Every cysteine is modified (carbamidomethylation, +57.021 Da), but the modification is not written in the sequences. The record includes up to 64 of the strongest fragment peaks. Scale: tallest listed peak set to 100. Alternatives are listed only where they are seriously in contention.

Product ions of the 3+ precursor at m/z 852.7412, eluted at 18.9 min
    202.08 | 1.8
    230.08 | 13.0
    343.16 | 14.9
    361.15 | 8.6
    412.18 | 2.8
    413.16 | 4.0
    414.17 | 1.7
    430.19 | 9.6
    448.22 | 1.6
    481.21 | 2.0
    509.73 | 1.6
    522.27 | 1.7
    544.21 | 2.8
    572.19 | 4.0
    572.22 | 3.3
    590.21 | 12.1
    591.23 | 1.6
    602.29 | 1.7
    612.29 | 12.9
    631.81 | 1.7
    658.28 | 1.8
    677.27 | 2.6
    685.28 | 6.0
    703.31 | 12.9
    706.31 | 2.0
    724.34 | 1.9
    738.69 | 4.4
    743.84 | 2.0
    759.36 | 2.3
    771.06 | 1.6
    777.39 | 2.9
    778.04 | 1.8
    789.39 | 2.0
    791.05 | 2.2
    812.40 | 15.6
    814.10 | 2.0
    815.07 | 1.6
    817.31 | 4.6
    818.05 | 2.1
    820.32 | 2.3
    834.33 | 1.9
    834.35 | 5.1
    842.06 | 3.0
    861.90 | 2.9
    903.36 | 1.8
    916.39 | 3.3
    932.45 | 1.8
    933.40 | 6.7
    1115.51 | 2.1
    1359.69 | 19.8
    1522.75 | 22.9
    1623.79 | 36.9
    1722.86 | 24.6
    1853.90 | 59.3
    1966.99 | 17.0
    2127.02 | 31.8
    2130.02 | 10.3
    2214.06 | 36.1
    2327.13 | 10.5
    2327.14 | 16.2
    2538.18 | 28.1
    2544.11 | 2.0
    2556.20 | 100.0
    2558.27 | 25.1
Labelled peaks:
- 2556.20: parent
- 1853.90: y16
- 1623.79: y14
- 2214.06: y19
- 2127.02: y18
- 1722.86: y15
- 1522.75: y13
- 1359.69: y12
- 1966.99: y17
- 2327.14: y20
- 812.40: y14^2
- 343.16: b3
- 230.08: b2
- 703.31: b6
- 590.21: b5
- 430.19: b4
- 361.15: internal-LSC
- 933.40: b8
- 834.35: b7
- 817.31: b7-NH3
- 738.69: y19^3
- 413.16: b4-NH3
- 572.22: b5-H2O
- 916.39: b8-NH3
- 412.18: b4-H2O
- 202.08: a2
- 631.81: y11^2
Peptide: DNLSCIMVTYPSTHGVYEQTIK, probability 90%
Modifications: only the fixed ones
Elemental formula: C111H174N28O37S2
Error: -0.7 ppm
Intensity explained: 76%
Bonds covered: 10 of 21
Source protein: Glycine dehydrogenase (decarboxylating) (gcvP, B2UNH4)
Protein's organism: Akkermansia muciniphila
Observed mass: 2555.202 Da

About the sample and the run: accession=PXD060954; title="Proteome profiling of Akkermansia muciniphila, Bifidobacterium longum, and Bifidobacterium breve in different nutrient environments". Organism(s): Akkermansia muciniphila ATCC BAA-835. Experimental condition: strain: ATCC BAA-835; treatment: monoculture; medium: BHI base medium; material: cell pellet; time: 24 h. Protein cleavage by trypsin. Recorded on timsTOF Pro.